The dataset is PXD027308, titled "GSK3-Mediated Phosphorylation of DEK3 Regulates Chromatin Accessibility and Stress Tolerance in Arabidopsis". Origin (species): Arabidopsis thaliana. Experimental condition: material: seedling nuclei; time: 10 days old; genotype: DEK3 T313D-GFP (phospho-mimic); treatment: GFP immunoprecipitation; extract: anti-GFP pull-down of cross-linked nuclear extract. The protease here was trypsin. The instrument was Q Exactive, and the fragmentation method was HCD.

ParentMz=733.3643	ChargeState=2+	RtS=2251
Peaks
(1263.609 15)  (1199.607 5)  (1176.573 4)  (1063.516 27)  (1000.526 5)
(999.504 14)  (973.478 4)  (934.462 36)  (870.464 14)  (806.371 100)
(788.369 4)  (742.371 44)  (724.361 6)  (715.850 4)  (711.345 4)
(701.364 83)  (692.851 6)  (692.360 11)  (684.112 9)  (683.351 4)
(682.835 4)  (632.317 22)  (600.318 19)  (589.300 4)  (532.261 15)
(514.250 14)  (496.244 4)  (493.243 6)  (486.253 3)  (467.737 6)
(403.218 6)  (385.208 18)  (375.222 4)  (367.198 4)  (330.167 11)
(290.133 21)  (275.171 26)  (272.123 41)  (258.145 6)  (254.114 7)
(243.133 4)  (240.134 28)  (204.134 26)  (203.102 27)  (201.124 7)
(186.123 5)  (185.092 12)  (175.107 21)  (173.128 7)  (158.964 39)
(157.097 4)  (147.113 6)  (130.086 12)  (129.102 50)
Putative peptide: TTSLEKPSEAM[Oxidation]AGK
Estimated confidence: 99%
PTMs: oxidation on M11
Monoisotopic mass: 1464.7130 Da
Error: +0.7 ppm
Matched intensity: 84%
Bonds covered: 10 of 13
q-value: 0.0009
Neutral mass: 1464.714 Da
Labelled peaks: y1-H2O (129.10), y1-NH3 (130.09), y1 (147.11), SL-CO internal (173.13), a2 (175.11), b2-H2O (185.09), y2-H2O (186.12), SL internal (201.12), b2 (203.10), y2 (204.13), LE internal (243.13), y3-NH3 (258.15), b3-H2O (272.12), y3 (275.17), b3 (290.13), SLE internal (330.17), a4 (375.22), b4-H2O (385.21), b4 (403.22), y9^2 (467.74), y5 (493.24), b5-H2O (514.25), b5 (532.26), y12-CH4SO^2 (600.32), y12^2 (632.32), y13^2 (682.84), precursor-CH4SO^2 (701.36), precursor-H2O^2 (724.36), y8-CH4SO (742.37), y8-H2O (788.37), y8 (806.37), y9-CH4SO (870.46), y9 (934.46), b9 (973.48), y10-CH4SO (999.50), y10 (1063.52), y11 (1176.57), y12 (1263.61)